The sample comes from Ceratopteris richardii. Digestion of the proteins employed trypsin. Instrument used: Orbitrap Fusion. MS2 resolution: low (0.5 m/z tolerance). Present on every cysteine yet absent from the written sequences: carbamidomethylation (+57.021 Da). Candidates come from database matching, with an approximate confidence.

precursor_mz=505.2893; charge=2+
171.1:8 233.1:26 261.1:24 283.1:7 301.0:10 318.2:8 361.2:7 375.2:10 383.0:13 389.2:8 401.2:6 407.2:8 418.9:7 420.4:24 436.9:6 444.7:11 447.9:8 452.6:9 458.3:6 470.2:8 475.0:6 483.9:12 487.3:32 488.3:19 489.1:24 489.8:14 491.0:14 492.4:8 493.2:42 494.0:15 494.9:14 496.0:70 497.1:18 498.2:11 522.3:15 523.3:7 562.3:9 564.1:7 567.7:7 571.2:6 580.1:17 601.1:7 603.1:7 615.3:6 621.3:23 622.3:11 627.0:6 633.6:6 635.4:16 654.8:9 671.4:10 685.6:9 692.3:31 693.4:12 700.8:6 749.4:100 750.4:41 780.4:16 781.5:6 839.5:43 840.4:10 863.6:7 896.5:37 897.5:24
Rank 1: IGFAVDFLK
Confidence in the match: high, 99%
Chemical formula: C50H76N10O12
Calculated monoisotopic mass: 1008.5644 Da
Precursor error: -0.4 ppm
Explained intensity: 35%
Backbone bonds with an ion: 7 of 8
Taxon: Ceratopteris richardii
Peak annotations: 171.1 -> b2+ | 318.2 -> b3+ | 361.2 -> a4+ | 389.2 -> b4+ | 407.2 -> y3+ | 420.4 -> y7++ | 470.2 -> b5-H2O+ | 496.0 -> parent-H2O++ | 522.3 -> y4+ | 523.3 -> y4+ isotope | 621.3 -> y5+ | 622.3 -> y5+ isotope | 692.3 -> y6+ | 693.4 -> y6+ isotope | 839.5 -> y7+ | 840.4 -> y7+ isotope | 863.6 -> b8+ | 896.5 -> y8+ | 897.5 -> y8+ isotope